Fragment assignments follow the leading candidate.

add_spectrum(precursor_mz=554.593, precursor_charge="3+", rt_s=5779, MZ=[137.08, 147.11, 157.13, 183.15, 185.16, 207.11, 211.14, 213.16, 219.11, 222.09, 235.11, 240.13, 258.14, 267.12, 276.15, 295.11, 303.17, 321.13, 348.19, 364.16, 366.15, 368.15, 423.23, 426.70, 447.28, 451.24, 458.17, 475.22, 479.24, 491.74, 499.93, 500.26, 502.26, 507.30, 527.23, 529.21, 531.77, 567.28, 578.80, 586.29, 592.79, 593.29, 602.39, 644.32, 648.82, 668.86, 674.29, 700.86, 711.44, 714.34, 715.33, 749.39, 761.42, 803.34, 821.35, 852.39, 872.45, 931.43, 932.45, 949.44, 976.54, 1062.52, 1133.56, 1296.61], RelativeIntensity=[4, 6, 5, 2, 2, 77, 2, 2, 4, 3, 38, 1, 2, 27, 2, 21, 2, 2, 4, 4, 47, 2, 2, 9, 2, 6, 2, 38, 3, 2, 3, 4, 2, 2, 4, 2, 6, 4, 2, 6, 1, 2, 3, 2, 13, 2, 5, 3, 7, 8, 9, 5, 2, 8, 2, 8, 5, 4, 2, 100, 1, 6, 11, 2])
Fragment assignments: 147.11 y1, 276.15 y2, 423.23 y3, 586.29 y4, 715.33 y5, 852.39 y6, 426.70 y6 2+, 949.44 y7, 475.22 y7 2+, 1062.52 y8, 531.77 y8 2+, 1133.56 y9, 567.28 y9 2+, 1296.61 y10, 648.82 y10 2+, 714.34 y11 2+, 235.11 b2, 366.15 b3, 529.21 b4, 258.14 y2-H2O, 931.43 y7-H2O, 207.11 a2, 183.15 internal-IP-CO, 211.14 internal-IP, 267.12 internal-YM-CO, 295.11 internal-YM, 348.19 internal-YAI, 364.16 internal-PHE, 458.17 internal-YMY, 527.23 internal-PHEY, 674.29 internal-PHEYF, 803.34 internal-PHEYFE
Possible sequences:
* AYMYAIPHEYFEK | near certain
Formula: C80H108N16O21S
Calculated monoisotopic mass: 1660.7596 Da
Intensity explained: 84%
Bond coverage: 11 of 12
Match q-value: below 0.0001
Measured neutral mass: 1660.757 Da

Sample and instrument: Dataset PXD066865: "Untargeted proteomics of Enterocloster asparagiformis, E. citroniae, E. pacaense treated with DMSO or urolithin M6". Recorded for this sample: material: cell lysate; treatment: vehicle (DMSO); time: 4 h. The digestion used trypsin. The instrument in this experiment was Orbitrap Fusion.